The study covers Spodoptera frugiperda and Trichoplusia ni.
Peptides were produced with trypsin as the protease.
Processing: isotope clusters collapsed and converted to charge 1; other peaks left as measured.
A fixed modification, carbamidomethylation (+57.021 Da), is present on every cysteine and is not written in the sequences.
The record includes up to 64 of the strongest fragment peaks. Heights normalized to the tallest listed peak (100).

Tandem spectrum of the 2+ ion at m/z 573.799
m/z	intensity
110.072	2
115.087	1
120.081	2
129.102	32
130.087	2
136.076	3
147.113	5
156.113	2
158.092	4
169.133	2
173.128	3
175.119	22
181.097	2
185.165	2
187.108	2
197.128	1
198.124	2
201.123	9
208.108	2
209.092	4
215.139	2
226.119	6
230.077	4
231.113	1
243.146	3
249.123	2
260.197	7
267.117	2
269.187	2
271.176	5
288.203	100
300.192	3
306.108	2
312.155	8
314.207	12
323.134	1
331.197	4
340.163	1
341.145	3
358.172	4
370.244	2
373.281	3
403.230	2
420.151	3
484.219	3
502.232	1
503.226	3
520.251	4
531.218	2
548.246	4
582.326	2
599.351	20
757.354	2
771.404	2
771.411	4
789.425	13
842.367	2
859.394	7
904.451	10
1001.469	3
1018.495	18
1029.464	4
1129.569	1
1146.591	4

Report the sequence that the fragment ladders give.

The neutral mass of the precursor (m/z 573.799, 2+) is 1145.583 Da.

y series from the C-terminal end, starting value H2O + H+ (19.018):
y1 175.119: +156.101 = R
y2 288.203: +113.084 = L/I
y3 403.230: +115.027 = D
y5 599.351: +196.121 = tentatively P + V, order unknown
y6 789.425: +190.074 = W(+3.99)
y7 904.451: +115.026 = D
y8 1018.495: +114.044 = N
From the end of the y ladder to the whole peptide (MH+): 128.10 = K

Reading from the N-terminal end, the b series starts at a proton (1.007):
b2 243.146: +242.139 = tentatively E + L/I, or K + N, order unknown
b3 358.172: +115.026 = D
b4 548.246: +190.074 = W(+3.99)
b ion 859.394: +311.148 = a gap (residues unknown)
Delta mass, final b ion to full peptide (MH+ minus water): 269.19 = tentatively L/I + R, order unknown

What the steps support is KNDW[Trp->Kynurenin][gap 196.121]DLR; they leave the rest open. L is written for L/I.

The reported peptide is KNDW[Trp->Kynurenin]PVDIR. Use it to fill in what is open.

196.121 Da is PV, whose residues add up to 196.121.
The peptide's calculated mass is 1145.583 Da.

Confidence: very likely
Labelled peaks:
y2	288.203
y1	175.119
y5	599.351
y8	1018.495
y6	789.425
y7	904.451
internal PVD	312.155
b7	859.394
b2-NH3	226.119
y2-NH3	271.176
y6-H2O	771.411
b3	358.172
internal ND	230.077
a4	520.251
b4	548.246
parent	1146.591
y1-NH3	158.092
y8-NH3	1001.469
b2	243.146
b3-NH3	341.145
internal NDW[Trp->Kynurenin]	420.151
b7-NH3	842.367
internal DW[Trp->Kynurenin]	306.108
y3	403.230
internal PV-CO	169.133
y5-NH3	582.326
b4-NH3	531.218
internal PV	197.128
b3-H2O	340.163
internal DW[Trp->Kynurenin]PV	502.232